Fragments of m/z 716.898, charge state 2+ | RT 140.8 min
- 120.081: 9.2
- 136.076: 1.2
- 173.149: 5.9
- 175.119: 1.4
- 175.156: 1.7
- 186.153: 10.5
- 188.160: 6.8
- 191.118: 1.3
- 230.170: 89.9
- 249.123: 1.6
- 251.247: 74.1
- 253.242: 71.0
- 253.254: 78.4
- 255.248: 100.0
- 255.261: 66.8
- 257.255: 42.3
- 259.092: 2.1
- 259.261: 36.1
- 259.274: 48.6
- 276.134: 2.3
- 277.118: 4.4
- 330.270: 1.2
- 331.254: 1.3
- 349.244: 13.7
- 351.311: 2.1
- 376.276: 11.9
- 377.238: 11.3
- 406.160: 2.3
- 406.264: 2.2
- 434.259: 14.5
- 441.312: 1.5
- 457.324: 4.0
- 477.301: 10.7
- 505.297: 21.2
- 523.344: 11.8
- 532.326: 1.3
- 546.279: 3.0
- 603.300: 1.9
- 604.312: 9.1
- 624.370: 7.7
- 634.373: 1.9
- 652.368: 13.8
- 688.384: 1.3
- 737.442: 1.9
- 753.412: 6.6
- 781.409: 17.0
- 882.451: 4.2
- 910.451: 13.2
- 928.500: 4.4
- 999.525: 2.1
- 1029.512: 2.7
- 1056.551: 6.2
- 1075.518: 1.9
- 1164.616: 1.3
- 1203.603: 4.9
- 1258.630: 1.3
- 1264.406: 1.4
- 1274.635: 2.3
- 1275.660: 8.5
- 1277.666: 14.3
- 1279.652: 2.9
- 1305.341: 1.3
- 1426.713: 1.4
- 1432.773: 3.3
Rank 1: [TMT6plex]-FGAFEEFK[TMT6plex], almost certain
PTMs: a TMT 6/10/11-plex tag on the N-terminus and a TMT 6/10/11-plex tag on K8
Formula: C64[13C]8H103N11[15N]2O17
Share of listed intensity explained: 30%
Protein's organism: Mytilus galloprovincialis
Measured neutral mass: 1431.781 Da
Residues whose order the peaks leave open: none
What each peak is:
376.276 y1
523.344 y2
928.500 y5
999.525 y6
1056.551 y7
377.238 b1
434.259 b2
505.297 b3
652.368 b4
781.409 b5
910.451 b6
634.373 y3-H2O
349.244 a1
406.264 a2
477.301 a3
624.370 a4
753.412 a5
882.451 a6
120.081 imm(F)
230.170 tag ion

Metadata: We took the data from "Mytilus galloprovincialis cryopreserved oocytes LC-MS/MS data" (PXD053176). Species sampled: Mytilus galloprovincialis. Sample details: material: oocytes; multiplexed conditions: seawater control, DMSO 1.5 M, ethylene glycol 1.5 M, each cryoprotectant with flash freezing or monitored slow freezing; fraction: 5. Protease used: trypsin. Data were collected on LTQ Orbitrap Elite.